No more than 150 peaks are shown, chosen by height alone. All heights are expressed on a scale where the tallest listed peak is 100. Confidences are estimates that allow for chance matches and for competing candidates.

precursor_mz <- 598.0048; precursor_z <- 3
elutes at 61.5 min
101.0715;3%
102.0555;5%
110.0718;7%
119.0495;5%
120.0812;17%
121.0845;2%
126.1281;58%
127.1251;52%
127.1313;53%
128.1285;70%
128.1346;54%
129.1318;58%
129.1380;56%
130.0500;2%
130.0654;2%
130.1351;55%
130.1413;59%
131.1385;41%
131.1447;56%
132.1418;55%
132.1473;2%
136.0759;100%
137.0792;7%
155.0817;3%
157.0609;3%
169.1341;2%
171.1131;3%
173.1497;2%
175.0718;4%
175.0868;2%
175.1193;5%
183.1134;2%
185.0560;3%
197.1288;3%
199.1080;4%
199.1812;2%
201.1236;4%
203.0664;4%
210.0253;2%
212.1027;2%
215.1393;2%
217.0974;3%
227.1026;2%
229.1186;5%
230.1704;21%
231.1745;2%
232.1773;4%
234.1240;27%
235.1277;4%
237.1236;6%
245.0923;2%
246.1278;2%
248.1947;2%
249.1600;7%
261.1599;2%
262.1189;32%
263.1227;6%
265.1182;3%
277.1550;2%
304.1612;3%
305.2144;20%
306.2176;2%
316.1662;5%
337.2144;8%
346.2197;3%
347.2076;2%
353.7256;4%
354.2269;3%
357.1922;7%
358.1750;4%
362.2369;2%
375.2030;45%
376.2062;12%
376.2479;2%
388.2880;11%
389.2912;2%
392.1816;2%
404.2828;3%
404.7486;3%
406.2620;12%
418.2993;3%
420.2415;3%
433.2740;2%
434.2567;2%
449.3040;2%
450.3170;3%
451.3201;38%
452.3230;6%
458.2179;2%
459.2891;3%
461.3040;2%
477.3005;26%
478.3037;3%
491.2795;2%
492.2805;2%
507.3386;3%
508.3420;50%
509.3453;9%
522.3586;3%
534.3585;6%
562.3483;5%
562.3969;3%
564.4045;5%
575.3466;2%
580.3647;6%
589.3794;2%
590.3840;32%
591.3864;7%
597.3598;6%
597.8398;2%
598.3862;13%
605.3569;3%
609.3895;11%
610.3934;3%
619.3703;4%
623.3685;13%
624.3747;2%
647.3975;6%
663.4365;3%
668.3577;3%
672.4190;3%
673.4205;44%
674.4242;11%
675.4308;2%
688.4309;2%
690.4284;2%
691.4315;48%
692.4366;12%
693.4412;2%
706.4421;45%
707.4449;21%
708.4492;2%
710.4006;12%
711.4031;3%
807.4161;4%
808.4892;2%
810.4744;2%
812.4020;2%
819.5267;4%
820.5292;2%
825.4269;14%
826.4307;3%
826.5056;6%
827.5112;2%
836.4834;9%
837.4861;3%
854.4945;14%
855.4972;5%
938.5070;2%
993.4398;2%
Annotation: y1 (451.3201), y2 (508.3420), y3 (623.3685), y4 (710.4006), y5 (825.4269), y6 (938.5070), b1 (406.2620), b2 (477.3005), b3 (590.3840), b4 (691.4315), b5 (854.4945), y3-H2O (605.3569), y5-H2O (807.4161), b2-H2O (459.2891), b4-H2O (673.4205), b5-H2O (836.4834), a2 (449.3040), a4 (663.4365), a5 (826.5056), int(DS-CO) (175.0718), int(DS-H2O) (185.0560), int(LT-H2O) (197.1288), int(ID-CO) (201.1236), int(DS) (203.0664), int(LT) (215.1393), int(ID) (229.1186), int(TY-CO) (237.1236), int(YI-CO) (249.1600), int(TY) (265.1182), int(YI) (277.1550), int(YID) (392.1816), immonium Y (136.0759), whole tag (305.2144), tag reporter (126.1281), tag reporter (127.1251), tag reporter (127.1313), tag reporter (128.1285), tag reporter (128.1346), tag reporter (129.1318), tag reporter (129.1380), tag reporter (130.1351), tag reporter (130.1413), tag reporter (131.1385), tag reporter (131.1447), tag reporter (132.1418), tag reporter (132.1473), immonium Y isotope (137.0792), whole tag isotope (306.2176), y1 isotope (452.3230), b2 isotope (478.3037), y2 isotope (509.3453), b3 isotope (591.3864), y3 isotope (624.3747), b4-H2O isotope (674.4242), b4-H2O 2nd isotope (675.4308), b4 isotope (692.4366), b4 2nd isotope (693.4412), y4 isotope (711.4031), y5 isotope (826.4307), a5 isotope (827.5112), b5-H2O isotope (837.4861), b5 isotope (855.4972)
Proposed peptide: (+304.21)-TALTYIDSDGK(+304.21)
Confidence: tentative, 60%
Other possibilities: (+304.21)-TAITYIDSDGK(+304.21) (speculative, 35%)
Measured neutral mass: 1790.993 Da

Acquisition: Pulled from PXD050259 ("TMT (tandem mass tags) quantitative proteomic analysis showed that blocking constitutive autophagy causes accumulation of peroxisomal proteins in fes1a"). The sample was prepared from Arabidopsis thaliana. Conditions of this sample: material: seedlings; medium: MS solid medium. Digestion was done with trypsin. The measurements used Q Exactive HF as the mass spectrometer and HCD for fragmentation.